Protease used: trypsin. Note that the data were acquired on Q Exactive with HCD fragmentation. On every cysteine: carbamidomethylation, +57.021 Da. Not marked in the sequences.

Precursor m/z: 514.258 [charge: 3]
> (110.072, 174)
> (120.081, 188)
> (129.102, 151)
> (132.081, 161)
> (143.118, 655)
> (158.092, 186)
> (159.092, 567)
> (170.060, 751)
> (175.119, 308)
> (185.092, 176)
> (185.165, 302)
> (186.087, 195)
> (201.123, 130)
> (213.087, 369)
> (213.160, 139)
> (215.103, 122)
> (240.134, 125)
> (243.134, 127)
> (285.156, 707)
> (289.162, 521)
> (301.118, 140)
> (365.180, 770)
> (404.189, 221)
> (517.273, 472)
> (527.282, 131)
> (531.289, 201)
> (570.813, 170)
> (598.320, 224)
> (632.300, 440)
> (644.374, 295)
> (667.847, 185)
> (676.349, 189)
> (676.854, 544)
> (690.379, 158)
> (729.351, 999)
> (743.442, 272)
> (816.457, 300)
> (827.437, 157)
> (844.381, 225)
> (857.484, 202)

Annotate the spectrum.
y1 +R (175.119), y2 +N (289.162), y3 +D (404.189), y4 +L (517.273), y5 +D (632.300), y6 +P (729.351), y6^2 (365.180), y7 +D (844.381), b2 +NA (186.087), b3 +V (285.156), b5 +IE (527.282), b6 +A (598.320), a2 (158.092), int DP-CO (185.092), int VI-CO (185.165), int DP (213.087), int VI (213.160), int VD (215.103), int IE (243.134)

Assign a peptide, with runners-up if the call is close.
1. NAVIEAVDPDLDNR, 99%

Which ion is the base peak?
At m/z 729.351: y6, corresponding to the last 6 residues (PDLDNR), charge 1+.

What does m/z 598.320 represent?
That peak, m/z 598.320, is b6: the first 6 residues (NAVIEA), charge 1+.

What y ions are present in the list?
y1, y2, y3, y4, y5, y6 and y7.

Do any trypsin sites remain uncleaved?
No missed sites.